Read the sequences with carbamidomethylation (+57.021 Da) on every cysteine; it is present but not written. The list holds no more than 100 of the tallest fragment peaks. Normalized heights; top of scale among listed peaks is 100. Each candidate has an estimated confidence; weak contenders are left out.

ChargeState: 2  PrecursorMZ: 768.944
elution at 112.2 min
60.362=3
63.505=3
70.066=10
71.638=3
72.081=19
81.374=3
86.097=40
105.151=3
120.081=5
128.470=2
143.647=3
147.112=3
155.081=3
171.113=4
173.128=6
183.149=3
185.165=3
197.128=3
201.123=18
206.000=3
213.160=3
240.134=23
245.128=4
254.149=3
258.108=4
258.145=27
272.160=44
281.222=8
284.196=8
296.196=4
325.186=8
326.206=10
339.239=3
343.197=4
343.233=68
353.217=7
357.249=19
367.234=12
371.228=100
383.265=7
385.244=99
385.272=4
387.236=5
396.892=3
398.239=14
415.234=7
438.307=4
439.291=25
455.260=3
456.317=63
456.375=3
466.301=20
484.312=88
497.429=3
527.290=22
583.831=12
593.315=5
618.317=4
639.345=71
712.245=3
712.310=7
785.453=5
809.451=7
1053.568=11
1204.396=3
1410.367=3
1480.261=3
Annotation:
70.066	imm P
72.081	imm V
86.097	imm L/I
120.081	imm F
147.112	y1
155.081	int GP
171.113	int GL
173.128	a2
201.123	b2
240.134	b3-H2O
245.128	int PF
254.149	int TGL-H2O
258.145	b3
272.160	int TGL
284.196	int GLL
343.233	a4
353.217	b4-H2O
371.228	b4
385.244	int TGLL
398.239	y4
415.234	int LPFG
455.260	y5
456.317	a5
466.301	b5-H2O
484.312	b5
527.290	y11^2
583.831	y12^2
639.345	y7
785.453	b8
809.451	y9
1053.568	y11
Ranking:
- VTGLLPFGIPSGPPGK [very high]
Mods: none; Elemental formula: C73H117N17O19; Calculated mass: 1535.8712 Da; Bond coverage: 10 of 15; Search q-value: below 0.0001; Organism: Cryptococcus neoformans; Precursor neutral mass: 1535.873 Da; Order taken from the database: V1-T2, P6-F7, P10-S11, P13-G15

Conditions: The sample was obtained from Cryptococcus neoformans VNI. Experimental condition: strain: clinical isolate 2807 (VNI); material: cytoplasmic protein extract of yeast cells; medium: minimal medium. Proteins were digested with trypsin. Instrument used: Q Exactive HF.